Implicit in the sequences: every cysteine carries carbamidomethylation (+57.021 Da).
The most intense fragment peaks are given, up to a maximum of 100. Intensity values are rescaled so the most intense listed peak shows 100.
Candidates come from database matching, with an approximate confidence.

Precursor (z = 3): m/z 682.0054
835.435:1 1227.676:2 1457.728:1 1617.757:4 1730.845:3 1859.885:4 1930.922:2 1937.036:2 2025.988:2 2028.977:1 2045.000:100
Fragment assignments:
  1227.676 y_9+
  1457.728 y_11+
  1617.757 y_12+
  1730.845 y_13+
  1859.885 y_14+
  1930.922 y_15+
Candidate: IAELCDDPK(+86.04)ERDDILR
P(correct): 35%
Observed mass: 2042.994 Da

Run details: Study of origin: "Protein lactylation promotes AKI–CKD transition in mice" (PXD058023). Species: Mus musculus. Sample conditions: material: kidney. The digest was prepared with trypsin. MS/MS acquired on timsTOF Pro. Fragments with a clear isotope pattern were recalculated as singly charged ions.